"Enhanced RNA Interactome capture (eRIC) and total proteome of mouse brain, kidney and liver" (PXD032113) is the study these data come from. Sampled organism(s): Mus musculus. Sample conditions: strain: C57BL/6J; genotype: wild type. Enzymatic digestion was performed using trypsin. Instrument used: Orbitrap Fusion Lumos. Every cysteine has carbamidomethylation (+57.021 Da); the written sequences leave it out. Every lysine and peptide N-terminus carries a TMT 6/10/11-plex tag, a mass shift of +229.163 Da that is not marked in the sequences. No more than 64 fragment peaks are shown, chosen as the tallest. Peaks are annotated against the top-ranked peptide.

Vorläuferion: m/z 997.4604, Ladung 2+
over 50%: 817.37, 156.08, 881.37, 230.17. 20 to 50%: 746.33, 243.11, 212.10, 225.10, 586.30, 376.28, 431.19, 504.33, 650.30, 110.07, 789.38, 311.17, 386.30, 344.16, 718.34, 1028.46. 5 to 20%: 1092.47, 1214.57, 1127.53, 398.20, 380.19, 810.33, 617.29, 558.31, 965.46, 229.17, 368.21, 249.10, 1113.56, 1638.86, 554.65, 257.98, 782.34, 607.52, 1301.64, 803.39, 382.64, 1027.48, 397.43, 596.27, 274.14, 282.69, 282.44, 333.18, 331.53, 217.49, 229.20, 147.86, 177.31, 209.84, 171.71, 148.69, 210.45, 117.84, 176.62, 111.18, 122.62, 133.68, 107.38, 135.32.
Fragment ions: 156.08 [y1], 243.11 [y2], 344.16 [y3], 431.19 [y4], 617.29 [y6], 803.39 [y8], 1113.56 [y11], 650.30 [b4], 810.33 [b5], 881.37 [b6], 1092.47 [b8], 225.10 [y2-H2O], 586.30 [b4-CH4SO], 746.33 [b5-CH4SO], 817.37 [b6-CH4SO], 1028.46 [b8-CH4SO], 1127.53 [b9-CH4SO], 1214.57 [b10-CH4SO], 782.34 [a5], 965.46 [parent-CH4SO^2+], 274.14 [internal SVS], 311.17 [internal PNV], 398.20 [internal PNVS], 110.07 [imm(H)], 230.17 [intact tag]
Proposed peptide: M(ox)SGECAPNVSVSVSTSH, probability 99%
Chemical formula: C77[13C]4H133N22[15N]O31S2
Calculated mass: 1992.9084 Da
Precursor mass error: -1.1 ppm
Matched intensity: 63%
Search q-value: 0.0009
From protein: Keratin, type II cytoskeletal 1 (KRT1, P04264)
Residues: 493-509
Termini: one end was not made by the enzyme
Residues the ladder does not order: M1-E4, P7-N8, S10-V11, S12-V13